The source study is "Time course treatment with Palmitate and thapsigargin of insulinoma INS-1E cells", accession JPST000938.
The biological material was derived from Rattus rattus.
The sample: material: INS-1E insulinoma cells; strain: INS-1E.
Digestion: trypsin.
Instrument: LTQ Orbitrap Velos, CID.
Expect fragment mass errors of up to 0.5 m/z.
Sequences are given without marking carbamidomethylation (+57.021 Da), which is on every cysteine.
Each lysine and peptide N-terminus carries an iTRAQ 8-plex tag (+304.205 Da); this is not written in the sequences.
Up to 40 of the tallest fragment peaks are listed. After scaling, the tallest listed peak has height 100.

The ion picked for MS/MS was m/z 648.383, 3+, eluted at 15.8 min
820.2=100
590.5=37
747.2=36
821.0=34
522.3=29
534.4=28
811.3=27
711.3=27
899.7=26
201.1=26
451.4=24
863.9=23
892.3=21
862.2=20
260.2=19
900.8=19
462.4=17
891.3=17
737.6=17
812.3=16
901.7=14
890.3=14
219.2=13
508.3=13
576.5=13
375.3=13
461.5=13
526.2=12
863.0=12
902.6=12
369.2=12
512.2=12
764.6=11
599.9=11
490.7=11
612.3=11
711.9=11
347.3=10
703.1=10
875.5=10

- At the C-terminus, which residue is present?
  Lysine (K)

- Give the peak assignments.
  451.4 is y1, 462.4 is b3^2+, 522.3 is y2, 526.2 is b5^2+, 590.5 is b6^2+, 711.3 is b8^2+, 737.6 is b1, 747.2 is b9^2+, 764.6 is y4

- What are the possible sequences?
  - KGEGAQNQAK | almost certain, 99%

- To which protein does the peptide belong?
  Ribosome-binding protein 1 (Rrbp1, F1M853, Rattus norvegicus), residues 210 to 219.

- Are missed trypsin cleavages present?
  It contains 1, located after K1.

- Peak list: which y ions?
  y1, y2 and y4.